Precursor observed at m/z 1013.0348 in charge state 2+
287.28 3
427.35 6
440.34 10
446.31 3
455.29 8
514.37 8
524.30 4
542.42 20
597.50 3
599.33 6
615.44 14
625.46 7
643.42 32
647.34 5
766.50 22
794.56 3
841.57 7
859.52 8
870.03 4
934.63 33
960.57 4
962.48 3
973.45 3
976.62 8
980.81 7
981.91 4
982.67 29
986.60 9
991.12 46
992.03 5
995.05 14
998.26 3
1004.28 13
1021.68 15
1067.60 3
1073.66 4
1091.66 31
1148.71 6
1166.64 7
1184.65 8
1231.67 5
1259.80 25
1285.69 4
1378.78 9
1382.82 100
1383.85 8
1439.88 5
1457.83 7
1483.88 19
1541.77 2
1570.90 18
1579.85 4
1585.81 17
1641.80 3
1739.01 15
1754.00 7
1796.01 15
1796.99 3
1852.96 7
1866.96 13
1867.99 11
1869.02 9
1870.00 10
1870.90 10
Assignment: [TMT6plex]-GPASTPTYSPAPTQPAPR 0.99
Backbone bonds with an ion: 13 of 17 | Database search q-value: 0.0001 | Organism: Homo sapiens | Observed mass: 2024.055 Da
Marked peaks:
- y4, 440.34
- y7, 766.50
- y9, 934.63
- y10, 1021.68
- y11, 1184.65
- y12, 1285.69
- y13, 1382.82
- y14, 1483.88
- y15, 1570.90
- y16, 1641.80
- y17, 1739.01
- y17++, 870.03
- b1, 287.28
- b3, 455.29
- b4, 542.42
- b5, 643.42
- b7, 841.57
- b9, 1091.66
- b11, 1259.80
- b13, 1457.83
- b14, 1585.81
- b16, 1754.00
- y11-H2O, 1166.64
- b4-H2O, 524.30
- b5-H2O, 625.46
- b8-H2O, 986.60
- b9-H2O, 1073.66
- b13-H2O, 1439.88
- a3, 427.35
- a4, 514.37
- a5, 615.44
- a8, 976.62
- a11, 1231.67
- prec-H2O++, 1004.28
- y13 isotope, 1383.85

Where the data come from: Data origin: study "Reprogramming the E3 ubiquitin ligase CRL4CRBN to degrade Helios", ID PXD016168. The sample originates from Homo sapiens. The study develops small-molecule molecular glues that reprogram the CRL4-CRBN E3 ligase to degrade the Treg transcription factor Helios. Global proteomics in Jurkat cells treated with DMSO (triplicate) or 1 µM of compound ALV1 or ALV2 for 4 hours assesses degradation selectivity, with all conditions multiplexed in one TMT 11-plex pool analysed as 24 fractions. Cleaved with trypsin. Instrument: Orbitrap Fusion Lumos, CID. Fragments were measured at unit resolution, so match them within 0.5 m/z.